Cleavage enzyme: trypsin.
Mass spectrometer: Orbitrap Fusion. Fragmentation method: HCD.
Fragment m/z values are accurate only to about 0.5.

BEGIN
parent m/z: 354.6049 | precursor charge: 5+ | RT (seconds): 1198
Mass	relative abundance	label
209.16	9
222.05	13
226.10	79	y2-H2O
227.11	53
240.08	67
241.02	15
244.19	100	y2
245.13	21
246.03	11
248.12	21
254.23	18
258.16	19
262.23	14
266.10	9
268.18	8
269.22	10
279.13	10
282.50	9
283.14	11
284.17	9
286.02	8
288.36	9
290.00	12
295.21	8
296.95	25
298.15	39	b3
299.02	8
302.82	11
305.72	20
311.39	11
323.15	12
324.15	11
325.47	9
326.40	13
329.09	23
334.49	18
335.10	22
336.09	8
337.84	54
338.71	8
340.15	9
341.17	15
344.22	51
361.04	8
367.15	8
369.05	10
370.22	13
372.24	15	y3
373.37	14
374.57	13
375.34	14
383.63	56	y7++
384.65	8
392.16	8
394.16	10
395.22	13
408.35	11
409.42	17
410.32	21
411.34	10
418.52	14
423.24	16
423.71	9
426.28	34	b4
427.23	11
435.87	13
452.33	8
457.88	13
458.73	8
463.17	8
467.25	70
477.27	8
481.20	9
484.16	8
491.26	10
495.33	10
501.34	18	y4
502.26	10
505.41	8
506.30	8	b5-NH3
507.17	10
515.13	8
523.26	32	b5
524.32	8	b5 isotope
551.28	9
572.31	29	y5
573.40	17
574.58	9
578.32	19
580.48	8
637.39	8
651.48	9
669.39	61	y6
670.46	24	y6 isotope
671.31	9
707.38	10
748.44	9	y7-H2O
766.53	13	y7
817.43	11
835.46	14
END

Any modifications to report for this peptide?
No, there is none to report.

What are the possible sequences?
APEKPAPKPSPPAEKPK - 0.99